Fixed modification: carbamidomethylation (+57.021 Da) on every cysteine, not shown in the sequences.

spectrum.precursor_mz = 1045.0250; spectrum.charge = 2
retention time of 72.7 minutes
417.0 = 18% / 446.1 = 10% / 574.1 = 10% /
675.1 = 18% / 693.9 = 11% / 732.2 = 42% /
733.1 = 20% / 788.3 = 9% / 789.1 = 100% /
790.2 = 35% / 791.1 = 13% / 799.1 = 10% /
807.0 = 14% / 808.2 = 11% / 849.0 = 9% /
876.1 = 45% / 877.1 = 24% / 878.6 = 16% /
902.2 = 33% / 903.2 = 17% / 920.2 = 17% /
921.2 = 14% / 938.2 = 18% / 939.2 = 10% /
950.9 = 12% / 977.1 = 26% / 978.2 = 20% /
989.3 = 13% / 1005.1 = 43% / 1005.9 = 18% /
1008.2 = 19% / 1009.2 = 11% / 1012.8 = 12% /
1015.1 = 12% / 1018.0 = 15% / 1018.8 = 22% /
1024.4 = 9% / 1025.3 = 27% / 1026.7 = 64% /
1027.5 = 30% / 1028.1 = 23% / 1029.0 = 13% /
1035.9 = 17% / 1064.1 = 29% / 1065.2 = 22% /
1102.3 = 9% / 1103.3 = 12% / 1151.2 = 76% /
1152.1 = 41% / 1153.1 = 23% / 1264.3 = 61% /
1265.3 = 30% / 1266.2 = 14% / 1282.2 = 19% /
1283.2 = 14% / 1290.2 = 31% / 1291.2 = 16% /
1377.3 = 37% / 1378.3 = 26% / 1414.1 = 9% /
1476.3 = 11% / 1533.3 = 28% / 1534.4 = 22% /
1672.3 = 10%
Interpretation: TSYGFGVLLSSTSGPAFNAGR - confident, 99%
Formula: C93H141N25O30
Calculated monoisotopic mass: 2088.0276 Da
Bond coverage: 12 of 20
Neutral mass: 2088.035 Da
Residues whose order the peaks leave open: T1-S2, Y3-F5, P15-F17, N18-R21
Peak annotations: y4 at 417.0, b7-H2O at 693.9, y7 at 732.2, y7 M+1 at 733.1, y8 at 789.1, y8 M+1 at 790.2, b8-H2O at 807.0, y9 at 876.1, y9 M+1 at 877.1, b9-H2O at 920.2, b9 at 938.2, b9 M+1 at 939.2, y19²⁺ at 950.9, y10 at 977.1, y10 M+1 at 978.2, b10 at 1025.3, p-H2O²⁺ at 1035.9, y11 at 1064.1, y11 M+1 at 1065.2, y12 at 1151.2, y12 M+1 at 1152.1, y13 at 1264.3, y13 M+1 at 1265.3, b13-H2O at 1282.2, b13-H2O M+1 at 1283.2, y14 at 1377.3, y14 M+1 at 1378.3, y15 at 1476.3, y16 at 1533.3, y16 M+1 at 1534.4

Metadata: enzyme=trypsin. Acquired with CID fragmentation. Low-resolution MS/MS; allow 0.5 m/z on fragment masses.